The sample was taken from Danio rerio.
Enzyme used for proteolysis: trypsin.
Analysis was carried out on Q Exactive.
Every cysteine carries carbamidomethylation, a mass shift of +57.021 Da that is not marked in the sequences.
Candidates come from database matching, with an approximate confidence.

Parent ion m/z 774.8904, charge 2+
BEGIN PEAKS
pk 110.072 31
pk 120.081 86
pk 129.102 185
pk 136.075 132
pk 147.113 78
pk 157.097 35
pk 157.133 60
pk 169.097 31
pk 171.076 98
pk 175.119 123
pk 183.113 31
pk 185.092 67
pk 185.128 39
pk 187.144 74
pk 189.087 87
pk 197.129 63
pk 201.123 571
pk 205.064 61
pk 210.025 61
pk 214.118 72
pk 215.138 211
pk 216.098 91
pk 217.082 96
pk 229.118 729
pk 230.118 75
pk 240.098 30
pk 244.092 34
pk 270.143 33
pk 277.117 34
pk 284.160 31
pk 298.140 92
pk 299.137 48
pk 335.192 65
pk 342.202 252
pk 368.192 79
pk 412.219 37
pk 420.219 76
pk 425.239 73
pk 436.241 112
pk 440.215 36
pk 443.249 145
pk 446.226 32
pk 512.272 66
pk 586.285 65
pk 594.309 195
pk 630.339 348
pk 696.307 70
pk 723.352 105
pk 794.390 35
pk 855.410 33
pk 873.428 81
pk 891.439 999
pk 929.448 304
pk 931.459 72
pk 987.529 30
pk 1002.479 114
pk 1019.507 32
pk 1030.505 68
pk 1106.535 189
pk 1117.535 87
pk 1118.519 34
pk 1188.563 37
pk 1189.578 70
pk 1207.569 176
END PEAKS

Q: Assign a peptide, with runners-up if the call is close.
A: DLLTSQPAEGTTSTK
Confidence: firm, 99%

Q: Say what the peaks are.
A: y1-H2O at 129.102 | y1 at 147.113 | internal PA at 169.097 | internal TS-H2O at 171.076 | internal LT-CO at 187.144 | internal TS at 189.087 | internal LT-H2O at 197.129 | a2 at 201.123 | internal LT at 215.138 | internal SQ at 216.098 | b2 at 229.118 | internal PAE at 298.140 | y3 at 335.192 | b3 at 342.202 | b4-H2O at 425.239 | y4 at 436.241 | b4 at 443.249 | y9++ at 446.226 | b5-H2O at 512.272 | y6 at 594.309 | y7 at 723.352 | y8 at 794.390 | y9-H2O at 873.428 | y9 at 891.439 | y10-NH3 at 1002.479 | y10 at 1019.507 | y11 at 1106.535 | y12-H2O at 1189.578 | y12 at 1207.569

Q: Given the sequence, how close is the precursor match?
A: Error in ppm: -1.1 (calculated m/z 774.8912).

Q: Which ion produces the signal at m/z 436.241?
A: The ion y4 accounts for m/z 436.241: the last 4 residues (TSTK), charge 1+.